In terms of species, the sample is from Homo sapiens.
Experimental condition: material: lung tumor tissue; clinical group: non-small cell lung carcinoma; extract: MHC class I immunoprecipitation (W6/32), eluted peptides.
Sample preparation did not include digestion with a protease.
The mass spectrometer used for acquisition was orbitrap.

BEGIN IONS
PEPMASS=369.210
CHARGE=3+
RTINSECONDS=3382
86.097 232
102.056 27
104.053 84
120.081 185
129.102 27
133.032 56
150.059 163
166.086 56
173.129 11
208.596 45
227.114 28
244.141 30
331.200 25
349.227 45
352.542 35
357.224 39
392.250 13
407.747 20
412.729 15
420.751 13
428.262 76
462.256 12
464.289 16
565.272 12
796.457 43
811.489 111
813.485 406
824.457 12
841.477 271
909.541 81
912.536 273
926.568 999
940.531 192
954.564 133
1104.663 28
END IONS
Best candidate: SRLAIRNEF
How sure: confident, 99%
Could also be: none in contention
Elemental formula: C48H80N16O14 | Share of listed intensity explained: 35% | Protein: Armadillo repeat-containing protein 6 (ARMC6, Q6NXE6) | Position in protein: 301-309 | Taxon: Homo sapiens | Measured neutral mass: 1104.608 Da | Order taken from the database: S1-R2
Fragment annotation: imm. L/I (86.097), imm. E (102.056), imm. F (120.081), y1 (166.086), b2-NH3 (227.114), b2 (244.141), b6(2+) (349.227), b3 (357.224), b4 (428.262), b8-NH3(2+) (462.256), y4 (565.272), b7 (811.489), a8 (912.536), b8 (940.531)